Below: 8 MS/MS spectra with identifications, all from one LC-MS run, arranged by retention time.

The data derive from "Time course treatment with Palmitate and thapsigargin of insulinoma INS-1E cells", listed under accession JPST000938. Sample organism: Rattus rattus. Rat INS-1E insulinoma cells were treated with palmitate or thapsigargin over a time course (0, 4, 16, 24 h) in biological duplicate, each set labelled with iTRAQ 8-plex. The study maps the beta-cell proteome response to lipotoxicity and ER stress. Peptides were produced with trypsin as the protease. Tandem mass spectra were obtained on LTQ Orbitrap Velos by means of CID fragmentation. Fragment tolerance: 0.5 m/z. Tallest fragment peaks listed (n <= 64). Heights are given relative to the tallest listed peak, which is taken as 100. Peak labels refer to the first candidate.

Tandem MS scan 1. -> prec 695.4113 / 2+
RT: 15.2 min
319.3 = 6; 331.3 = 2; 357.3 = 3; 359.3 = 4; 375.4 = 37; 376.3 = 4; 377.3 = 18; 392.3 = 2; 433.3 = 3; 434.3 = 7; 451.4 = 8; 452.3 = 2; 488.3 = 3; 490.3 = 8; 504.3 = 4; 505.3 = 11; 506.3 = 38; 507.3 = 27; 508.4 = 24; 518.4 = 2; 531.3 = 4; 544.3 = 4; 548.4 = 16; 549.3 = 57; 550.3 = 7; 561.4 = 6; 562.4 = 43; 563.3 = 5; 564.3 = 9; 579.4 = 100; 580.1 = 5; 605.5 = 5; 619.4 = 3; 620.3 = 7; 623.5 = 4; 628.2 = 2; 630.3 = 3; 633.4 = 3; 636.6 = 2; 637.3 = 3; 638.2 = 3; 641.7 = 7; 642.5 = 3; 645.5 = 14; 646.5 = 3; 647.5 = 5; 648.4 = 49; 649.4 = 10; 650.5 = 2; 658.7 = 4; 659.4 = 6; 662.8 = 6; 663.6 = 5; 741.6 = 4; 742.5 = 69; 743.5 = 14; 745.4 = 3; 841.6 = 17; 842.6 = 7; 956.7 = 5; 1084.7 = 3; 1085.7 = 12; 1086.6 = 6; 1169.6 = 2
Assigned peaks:
- 742.5: y4
- 549.3: b2
- 648.4: b3
- 841.6: y5
- 548.4: y2
- 743.5: y4 M+1
- 645.5: y3
- 649.4: b3 M+1
- 451.4: y1
- 550.3: b2 M+1
- 620.3: a3
- 956.7: y6
- 531.3: b2-18
- 646.5: y3 M+1
- 433.3: y1-18
- 630.3: b3-18
- 745.4: b4
- 452.3: y1 M+1
Possible peptides: {"(+304.21)-EDVPPPK(+304.21)": "99%"}

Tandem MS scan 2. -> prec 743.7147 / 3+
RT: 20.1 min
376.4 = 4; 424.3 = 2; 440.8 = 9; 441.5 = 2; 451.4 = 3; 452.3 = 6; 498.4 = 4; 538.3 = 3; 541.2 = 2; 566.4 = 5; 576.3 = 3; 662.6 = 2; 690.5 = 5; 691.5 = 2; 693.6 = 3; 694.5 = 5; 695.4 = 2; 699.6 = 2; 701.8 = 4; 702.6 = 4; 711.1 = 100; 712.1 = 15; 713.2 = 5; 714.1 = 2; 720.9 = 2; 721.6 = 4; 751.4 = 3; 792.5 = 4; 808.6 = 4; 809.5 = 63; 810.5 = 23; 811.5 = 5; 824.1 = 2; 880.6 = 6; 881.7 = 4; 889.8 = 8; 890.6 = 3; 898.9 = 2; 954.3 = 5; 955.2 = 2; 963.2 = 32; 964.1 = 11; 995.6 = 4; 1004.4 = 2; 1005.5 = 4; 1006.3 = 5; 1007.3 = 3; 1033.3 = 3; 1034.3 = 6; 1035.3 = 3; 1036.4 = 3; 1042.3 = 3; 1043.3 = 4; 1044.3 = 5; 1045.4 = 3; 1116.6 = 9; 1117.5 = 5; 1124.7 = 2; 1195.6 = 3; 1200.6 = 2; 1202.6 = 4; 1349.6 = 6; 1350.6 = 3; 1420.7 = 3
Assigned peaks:
- 711.1: y10^2
- 809.5: b4
- 810.5: b4 M+1
- 440.8: y5^2
- 452.3: b1
- 1349.6: b9
- 566.4: b2
- 995.6: y6
- 451.4: y1
- 1350.6: b9 M+1
- 1195.6: y8
- 1420.7: y10
- 424.3: a1
- 662.6: y9^2
- 1124.7: y7
Possible peptides: {"(+304.21)-FNQDPQAEDEGRSK(+304.21)": "99%"}

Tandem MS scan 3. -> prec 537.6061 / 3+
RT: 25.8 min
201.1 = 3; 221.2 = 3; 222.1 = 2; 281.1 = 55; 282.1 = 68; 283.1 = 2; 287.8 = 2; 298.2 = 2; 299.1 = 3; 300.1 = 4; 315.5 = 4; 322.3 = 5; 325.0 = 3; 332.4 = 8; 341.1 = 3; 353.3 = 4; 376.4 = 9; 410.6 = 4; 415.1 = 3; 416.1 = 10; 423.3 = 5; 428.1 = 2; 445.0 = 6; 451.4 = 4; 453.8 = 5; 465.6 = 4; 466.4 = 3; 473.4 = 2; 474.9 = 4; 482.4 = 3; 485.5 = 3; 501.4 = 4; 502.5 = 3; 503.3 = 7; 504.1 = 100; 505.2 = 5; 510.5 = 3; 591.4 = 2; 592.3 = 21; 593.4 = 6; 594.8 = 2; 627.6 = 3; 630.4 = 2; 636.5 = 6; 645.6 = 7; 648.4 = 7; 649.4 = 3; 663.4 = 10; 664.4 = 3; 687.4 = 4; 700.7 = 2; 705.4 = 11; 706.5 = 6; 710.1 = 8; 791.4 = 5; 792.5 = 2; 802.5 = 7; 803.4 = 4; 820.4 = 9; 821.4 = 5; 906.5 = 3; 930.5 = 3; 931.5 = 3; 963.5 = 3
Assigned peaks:
- 592.3: b3
- 705.4: y6
- 663.4: b4
- 820.4: y7
- 376.4: b1
- 710.1: b11-18^2
- 648.4: y5
- 706.5: y6 M+1
- 593.4: b3 M+1
- 821.4: y7 M+1
- 423.3: y3
- 791.4: b5
- 322.3: y2
- 474.9: y8^2
- 353.3: y6^2
- 906.5: b6
- 649.4: y5 M+1
- 963.5: b7
- 664.4: b4 M+1
- 630.4: y5-18
- 792.5: b5 M+1
Possible peptides: {"(+304.21)-ASEAQDGPQTFR": "99%"}

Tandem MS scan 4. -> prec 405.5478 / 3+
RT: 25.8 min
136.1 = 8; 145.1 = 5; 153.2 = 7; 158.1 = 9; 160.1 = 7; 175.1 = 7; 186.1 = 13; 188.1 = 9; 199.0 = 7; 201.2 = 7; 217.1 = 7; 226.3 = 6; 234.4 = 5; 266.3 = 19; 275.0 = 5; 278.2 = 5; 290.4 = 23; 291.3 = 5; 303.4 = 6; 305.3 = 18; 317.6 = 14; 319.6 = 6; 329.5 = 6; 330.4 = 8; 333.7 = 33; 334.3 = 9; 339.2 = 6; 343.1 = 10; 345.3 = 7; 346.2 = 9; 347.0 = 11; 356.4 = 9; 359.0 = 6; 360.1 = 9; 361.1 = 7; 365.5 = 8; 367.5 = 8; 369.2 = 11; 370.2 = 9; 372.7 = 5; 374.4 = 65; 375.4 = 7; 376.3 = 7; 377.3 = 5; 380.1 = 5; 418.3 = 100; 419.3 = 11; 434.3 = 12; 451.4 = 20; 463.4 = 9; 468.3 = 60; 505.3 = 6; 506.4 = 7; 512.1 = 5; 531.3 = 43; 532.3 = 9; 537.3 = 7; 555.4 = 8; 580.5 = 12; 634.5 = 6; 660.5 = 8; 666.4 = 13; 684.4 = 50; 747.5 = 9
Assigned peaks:
- 418.3: y3
- 374.4: y6^2
- 468.3: b1
- 684.4: b3
- 531.3: y4
- 266.3: y4^2
- 666.4: b3-18
- 419.3: y3 M+1
- 747.5: y6
- 158.1: y1-17
- 532.3: y4 M+1
- 463.4: b5^2
- 136.1: immonium Y
- 555.4: b2
- 175.1: y1
Possible peptides: {"(+304.21)-YSEIQDR": "99%"}

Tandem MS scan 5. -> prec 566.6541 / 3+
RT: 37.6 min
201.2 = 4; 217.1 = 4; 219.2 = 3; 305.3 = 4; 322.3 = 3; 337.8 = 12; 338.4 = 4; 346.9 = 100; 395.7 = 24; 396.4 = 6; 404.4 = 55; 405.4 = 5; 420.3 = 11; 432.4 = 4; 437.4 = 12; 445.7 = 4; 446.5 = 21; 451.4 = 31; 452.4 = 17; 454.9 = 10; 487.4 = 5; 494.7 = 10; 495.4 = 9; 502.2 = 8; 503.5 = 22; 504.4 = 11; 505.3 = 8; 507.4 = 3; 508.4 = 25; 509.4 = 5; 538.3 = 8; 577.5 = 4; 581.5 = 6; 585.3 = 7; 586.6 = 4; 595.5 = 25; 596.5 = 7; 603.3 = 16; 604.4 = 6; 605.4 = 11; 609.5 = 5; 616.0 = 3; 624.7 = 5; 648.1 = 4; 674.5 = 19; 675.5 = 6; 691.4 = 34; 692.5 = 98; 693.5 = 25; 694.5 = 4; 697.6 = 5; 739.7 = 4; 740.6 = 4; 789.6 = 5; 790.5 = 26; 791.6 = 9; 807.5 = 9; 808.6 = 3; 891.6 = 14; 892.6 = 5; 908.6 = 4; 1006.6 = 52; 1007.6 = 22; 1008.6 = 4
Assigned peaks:
- 346.9: y4^2
- 692.5: y4
- 404.4: y5^2 or b1
- 1006.6: b7
- 691.4: b4
- 451.4: y1
- 790.5: b5
- 595.5: y3
- 693.5: y4 M+1
- 508.4: y2
- 674.5: y4-18
- 891.6: b6
- 437.4: b6-18^2
- 454.9: y6^2
- 807.5: y5
- 791.6: b5 M+1
- 596.5: y3 M+1
- 509.4: y2 M+1
- 487.4: b2-18
- 892.6: b6 M+1
- 908.6: y6
- 577.5: y3-18
- 648.1: y10^2
- 808.6: y5 M+1
Possible peptides: {"(+304.21)-VTGEVTDPSGK(+304.21)": "99%"}

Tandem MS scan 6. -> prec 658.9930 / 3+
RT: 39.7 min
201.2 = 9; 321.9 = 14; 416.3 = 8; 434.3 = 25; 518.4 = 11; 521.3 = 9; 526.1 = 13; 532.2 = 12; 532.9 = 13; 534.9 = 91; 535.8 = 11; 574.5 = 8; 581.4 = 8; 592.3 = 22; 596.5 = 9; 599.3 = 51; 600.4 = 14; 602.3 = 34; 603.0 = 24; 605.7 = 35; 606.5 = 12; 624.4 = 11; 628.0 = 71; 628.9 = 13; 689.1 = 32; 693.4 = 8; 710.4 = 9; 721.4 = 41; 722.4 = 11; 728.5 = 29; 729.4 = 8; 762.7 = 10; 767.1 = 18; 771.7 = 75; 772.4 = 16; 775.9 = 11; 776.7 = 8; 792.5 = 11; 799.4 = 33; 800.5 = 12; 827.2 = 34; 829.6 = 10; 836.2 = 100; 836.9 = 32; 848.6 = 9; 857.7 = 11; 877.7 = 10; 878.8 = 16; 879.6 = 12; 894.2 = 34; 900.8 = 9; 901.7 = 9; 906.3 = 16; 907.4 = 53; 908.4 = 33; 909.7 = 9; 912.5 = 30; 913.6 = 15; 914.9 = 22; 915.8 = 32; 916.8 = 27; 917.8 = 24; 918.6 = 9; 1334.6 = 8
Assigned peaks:
- 534.9: y9^2
- 771.7: y14^2
- 628.0: y11^2
- 907.4: b6
- 599.3: y5
- 721.4: b4
- 908.4: b6 M+1
- 799.4: y7
- 689.1: b10^2
- 912.5: y8
- 434.3: b1
- 592.3: b3 or y10^2
- 767.1: b12-18^2
- 913.6: y8 M+1
- 600.4: y5 M+1
- 800.5: y7 M+1
- 624.4: b9^2
- 857.7: b13^2
- 722.4: b4 M+1
- 792.5: b5
- 775.9: b12^2
- 848.6: b13-18^2
- 521.3: b2
- 710.4: y6-18
- 693.4: a4
- 581.4: y5-18
Possible peptides: {"(+304.21)-ESAEADRLAESSYSR": "99%"}

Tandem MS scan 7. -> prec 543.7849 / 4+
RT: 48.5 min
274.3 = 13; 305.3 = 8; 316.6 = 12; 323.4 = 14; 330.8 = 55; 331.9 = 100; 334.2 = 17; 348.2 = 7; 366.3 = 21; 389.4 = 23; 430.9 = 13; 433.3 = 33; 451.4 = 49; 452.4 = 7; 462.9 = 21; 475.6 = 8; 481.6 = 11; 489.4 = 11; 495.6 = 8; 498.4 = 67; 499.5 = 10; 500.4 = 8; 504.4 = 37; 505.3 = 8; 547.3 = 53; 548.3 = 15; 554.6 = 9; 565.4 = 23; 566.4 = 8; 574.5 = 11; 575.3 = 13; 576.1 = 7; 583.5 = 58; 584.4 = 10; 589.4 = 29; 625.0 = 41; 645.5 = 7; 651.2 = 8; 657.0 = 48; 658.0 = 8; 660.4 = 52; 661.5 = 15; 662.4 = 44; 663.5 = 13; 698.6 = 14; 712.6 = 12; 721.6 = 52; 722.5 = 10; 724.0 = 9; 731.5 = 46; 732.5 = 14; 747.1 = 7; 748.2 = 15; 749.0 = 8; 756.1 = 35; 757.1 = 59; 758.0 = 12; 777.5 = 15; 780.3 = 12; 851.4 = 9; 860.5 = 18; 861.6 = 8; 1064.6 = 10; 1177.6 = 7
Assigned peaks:
- 331.9: y3^2
- 498.4: y6^2
- 757.1: y11^2
- 583.5: y8^2
- 547.3: b2
- 660.4: b3
- 721.6: y10^2
- 451.4: y1
- 657.0: y9^2
- 731.5: b4
- 662.4: y3
- 625.0: b9^2
- 756.1: b11^2
- 433.3: b1
- 589.4: b8^2
- 565.4: y2
- 389.4: y4^2
- 462.9: y5^2
- 860.5: b5
- 661.5: b3 M+1
- 777.5: y4
- 548.3: b2 M+1
- 732.5: b4 M+1
- 698.6: b10^2
- 663.5: y3 M+1
- 574.5: y8-18^2
- 1064.6: b7
- 566.4: y2 M+1
- 747.1: b11-18^2
- 645.5: y3-17
- 1177.6: b8
- 452.4: y1 M+1
Possible peptides: {"(+304.21)-QNLAEM(+15.99)GLAM(+15.99)DPNK(+304.21)": "99%"}

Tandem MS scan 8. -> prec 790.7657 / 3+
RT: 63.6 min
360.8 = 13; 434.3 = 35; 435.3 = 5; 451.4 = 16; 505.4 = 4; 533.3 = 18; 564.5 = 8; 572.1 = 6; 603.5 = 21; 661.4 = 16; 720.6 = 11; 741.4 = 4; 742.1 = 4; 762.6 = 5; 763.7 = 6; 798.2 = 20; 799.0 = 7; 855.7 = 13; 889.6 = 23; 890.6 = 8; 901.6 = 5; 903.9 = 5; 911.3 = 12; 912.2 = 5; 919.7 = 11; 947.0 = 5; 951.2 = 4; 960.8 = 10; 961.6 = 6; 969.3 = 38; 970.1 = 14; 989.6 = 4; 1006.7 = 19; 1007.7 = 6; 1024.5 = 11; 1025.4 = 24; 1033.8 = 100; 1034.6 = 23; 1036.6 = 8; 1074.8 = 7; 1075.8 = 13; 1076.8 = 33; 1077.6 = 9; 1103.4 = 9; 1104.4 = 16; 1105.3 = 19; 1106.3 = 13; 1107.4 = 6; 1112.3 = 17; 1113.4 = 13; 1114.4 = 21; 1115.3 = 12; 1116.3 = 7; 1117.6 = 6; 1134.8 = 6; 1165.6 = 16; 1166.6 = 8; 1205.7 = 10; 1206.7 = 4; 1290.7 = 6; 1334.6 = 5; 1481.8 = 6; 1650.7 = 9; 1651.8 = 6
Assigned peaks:
- 969.3: y14^2
- 434.3: b1
- 889.6: b5
- 603.5: y8^2
- 798.2: y11^2
- 1006.7: y6
- 533.3: b2
- 451.4: y1
- 661.4: b3
- 1165.6: b7
- 360.8: y3^2
- 855.7: y12^2
- 919.7: y13^2
- 720.6: y3
- 1205.7: y8
- 960.8: b14^2
- 1650.7: b12
- 564.5: y2
- 1036.6: b6
- 1166.6: b7 M+1
- 890.6: b5 M+1
- 1007.7: y6 M+1
- 1651.8: b12 M+1
- 1481.8: y10
- 1117.6: y7-17
- 1134.8: y7
- 435.3: b1 M+1
- 1334.6: y9
- 903.9: b13^2
- 989.6: y6-17
- 1206.7: y8 M+1
- 505.4: a2
- 741.4: y10^2
Possible peptides: {"(+304.21)-EVQDLFEAQGNDRLK(+304.21)": "99%"}